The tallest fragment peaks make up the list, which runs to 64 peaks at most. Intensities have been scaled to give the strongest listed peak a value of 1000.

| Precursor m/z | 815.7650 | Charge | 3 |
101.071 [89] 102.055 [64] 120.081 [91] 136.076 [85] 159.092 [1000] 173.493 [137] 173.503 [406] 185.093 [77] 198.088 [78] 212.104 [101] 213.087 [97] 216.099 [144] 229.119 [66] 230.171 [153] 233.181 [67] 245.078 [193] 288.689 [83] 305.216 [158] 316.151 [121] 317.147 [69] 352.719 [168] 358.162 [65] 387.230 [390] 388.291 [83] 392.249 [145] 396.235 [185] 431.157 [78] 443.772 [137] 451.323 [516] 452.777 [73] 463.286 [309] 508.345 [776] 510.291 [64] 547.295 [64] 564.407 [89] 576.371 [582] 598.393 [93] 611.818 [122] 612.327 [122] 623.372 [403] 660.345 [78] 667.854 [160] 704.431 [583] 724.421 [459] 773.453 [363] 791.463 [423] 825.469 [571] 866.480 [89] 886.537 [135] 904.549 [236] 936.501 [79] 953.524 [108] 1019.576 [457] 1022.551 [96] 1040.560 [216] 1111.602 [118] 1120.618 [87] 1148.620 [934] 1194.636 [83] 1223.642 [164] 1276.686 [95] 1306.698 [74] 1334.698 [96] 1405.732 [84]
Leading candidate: (tmtpro)-SALQSIN(deam)EWASQTTDGK(tmtpro) (0.99)
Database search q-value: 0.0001 | From protein: Serpin H1 (Serpinh1, P19324) | Protein positions: 167-183 | Precursor neutral mass: 2444.273 Da | Residues whose order the peaks leave open: none
Fragment assignments: imm(W) (159.09); b8 (1148.62); y2 (508.35); b4 (704.43); b3 (576.37); y5 (825.47); y1 (451.32); y4 (724.42); b7 (1019.58); b5 (791.46); y3 (623.37); b5-18 (773.45); b2 (463.29); b6 (904.55); y7 (1040.56); N(deam)E internal (245.08); intact tag (305.22); b1 (392.25); QS internal (216.10); b6-18 (886.54); SIN(deam) internal (316.15); y8 (1111.60); y6 (953.52); b9 (1334.70); y7-18 (1022.55); imm(Q) (101.07); a8 (1120.62); b10 (1405.73); y6-17 (936.50); QS-18 internal (198.09); N(deam)EW internal (431.16); a9 (1306.70); SQT internal (317.15); IN(deam) internal (229.12); IN(deam)E internal (358.16); imm(E) (102.06); y8-18(2+) (547.30)

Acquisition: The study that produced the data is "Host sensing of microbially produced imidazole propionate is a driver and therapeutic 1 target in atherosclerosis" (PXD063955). The sample was taken from Mus musculus. Digested with trypsin. These are HCD spectra acquired on Orbitrap Fusion.